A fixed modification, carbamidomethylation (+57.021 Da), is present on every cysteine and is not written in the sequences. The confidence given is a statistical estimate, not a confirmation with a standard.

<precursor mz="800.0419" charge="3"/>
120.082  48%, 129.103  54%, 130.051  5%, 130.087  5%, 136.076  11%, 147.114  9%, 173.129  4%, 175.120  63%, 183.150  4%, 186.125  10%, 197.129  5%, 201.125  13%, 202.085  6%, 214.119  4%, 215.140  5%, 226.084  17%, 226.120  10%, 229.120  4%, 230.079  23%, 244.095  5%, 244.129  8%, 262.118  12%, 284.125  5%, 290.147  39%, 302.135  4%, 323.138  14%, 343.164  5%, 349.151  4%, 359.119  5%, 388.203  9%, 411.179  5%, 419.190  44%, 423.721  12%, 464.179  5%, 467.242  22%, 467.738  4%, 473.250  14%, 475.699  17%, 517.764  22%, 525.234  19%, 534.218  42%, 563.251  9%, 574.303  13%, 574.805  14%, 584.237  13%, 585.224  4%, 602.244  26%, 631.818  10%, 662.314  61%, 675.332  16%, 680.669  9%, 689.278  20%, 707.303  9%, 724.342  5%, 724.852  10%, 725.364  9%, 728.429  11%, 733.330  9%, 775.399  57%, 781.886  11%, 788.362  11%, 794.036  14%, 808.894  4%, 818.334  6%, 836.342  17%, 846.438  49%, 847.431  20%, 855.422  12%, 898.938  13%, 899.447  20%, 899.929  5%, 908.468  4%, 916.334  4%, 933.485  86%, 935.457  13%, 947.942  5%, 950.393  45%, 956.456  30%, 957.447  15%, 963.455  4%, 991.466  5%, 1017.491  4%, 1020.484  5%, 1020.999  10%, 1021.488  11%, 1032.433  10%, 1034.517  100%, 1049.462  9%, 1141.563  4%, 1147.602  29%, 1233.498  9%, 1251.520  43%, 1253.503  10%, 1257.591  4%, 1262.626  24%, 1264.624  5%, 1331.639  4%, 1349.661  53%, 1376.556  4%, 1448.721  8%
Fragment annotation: y9 1034.517; y1 175.120; y5 662.314; y6 775.399; y12 1349.661; y7 846.438; imm. F 120.082; b8 950.393; y3 419.190; b11 1251.520; y4 534.218; y2 290.147; y17^2+ 956.456; y10 1147.602; b5 602.244; y11 1262.626; int(ND) 230.079; y8^2+ 467.242; y9^2+ 517.764; b6 689.278; y16^2+ isotope 899.447; b9^2+ 525.234; b2-H2O 226.084; b8^2+ 475.699; b7 836.342; y12^2+ 675.332; precursor-H2O^3+ 794.036; y10^2+ isotope 574.805; y16^2+ 898.938; y10^2+ 574.303; int(DL-CO) 201.125; b5-H2O 584.237; y15^2+ 855.422; y7^2+ 423.721; int(FN) 262.118; y14^2+ 781.886; b9-NH3 1032.433; int(NV-CO) 186.125; y11^2+ 631.818; y18^3+ 680.669; y6^2+ 388.203; b11-H2O 1233.498; b9 1049.462; b13^2+ 733.330; int(DK) 244.129; y13 1448.721; int(ND-CO) 202.085; b7-H2O 818.334; int(VSD-H2O) 284.125; int(DSFN) 464.179; y17-NH3^2+ 947.942; int(LT-H2O) 197.129; b2 244.095; b3 359.119; b1 130.051; int(LT) 215.140; int(NV) 214.119; y12-H2O 1331.639; y9-NH3 1017.491; int(DL) 229.120; int(VSD) 302.135; int(SFN) 349.151; b5-NH3 585.224
Best hit: [Acetyl]-SNDKDSFNVSDLTSALKDEDR [99%]
Mods: acetylation on the N-terminus
Chemical formula: C98H156N28O42
Bond coverage: 20 of 20
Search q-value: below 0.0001
Order not fixed by the main ion series: none

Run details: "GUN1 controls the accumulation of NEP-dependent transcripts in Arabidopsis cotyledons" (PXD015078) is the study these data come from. The sample was taken from Arabidopsis thaliana. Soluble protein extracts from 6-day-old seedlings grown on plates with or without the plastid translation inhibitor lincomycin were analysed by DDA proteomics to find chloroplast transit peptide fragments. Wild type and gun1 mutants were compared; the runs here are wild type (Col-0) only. Conditions of this sample: strain: Col-0; genotype: wild type; material: seedlings (cotyledons); treatment: lincomycin; time: 6 days after sowing; extract: soluble protein fraction. Protease: trypsin. Instrument for these spectra: Q Exactive.